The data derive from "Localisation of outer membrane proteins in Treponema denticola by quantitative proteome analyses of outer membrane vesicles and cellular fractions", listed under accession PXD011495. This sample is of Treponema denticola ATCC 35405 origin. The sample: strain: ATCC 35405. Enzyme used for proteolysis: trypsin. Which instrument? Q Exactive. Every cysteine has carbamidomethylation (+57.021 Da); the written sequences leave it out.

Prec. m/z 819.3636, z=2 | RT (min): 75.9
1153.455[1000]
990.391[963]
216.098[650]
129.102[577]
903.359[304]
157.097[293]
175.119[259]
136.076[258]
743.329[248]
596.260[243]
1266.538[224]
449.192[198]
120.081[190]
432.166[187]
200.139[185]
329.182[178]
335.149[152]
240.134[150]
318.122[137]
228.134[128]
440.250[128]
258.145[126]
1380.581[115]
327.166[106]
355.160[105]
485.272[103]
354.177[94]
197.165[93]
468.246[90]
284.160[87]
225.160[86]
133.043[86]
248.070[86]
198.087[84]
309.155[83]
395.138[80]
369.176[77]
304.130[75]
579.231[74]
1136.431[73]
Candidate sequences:
1. GVTNLYSCFFNCR | near certain
Modified residues: only the fixed ones; Molecular formula: C71H104N20O21S2; Monoisotopic mass: 1636.7126 Da; Precursor error: +0.0 ppm; Protein's organism: Treponema denticola; Stretches of unproven order: G1-V2
Fragment ions:
mz,ion
120.081,immonium F
129.102,a2
133.043,immonium C(cam)
136.076,immonium Y
157.097,b2
175.119,y1
198.087,int. TN-H2O
200.139,int. NL-CO
216.098,int. TN
228.134,int. NL
240.134,b3-H2O
248.070,int. SC
258.145,b3
318.122,y2-NH3
329.182,int. TNL
335.149,y2
354.177,b4-H2O
355.160,b4-NH3
395.138,int. SCF
432.166,y3-NH3
449.192,y3
468.246,b5-NH3
485.272,b5
579.231,y4-NH3
596.260,y4
743.329,y5
903.359,y6
990.391,y7
1136.431,y8-NH3
1153.455,y8
1266.538,y9
1380.581,y10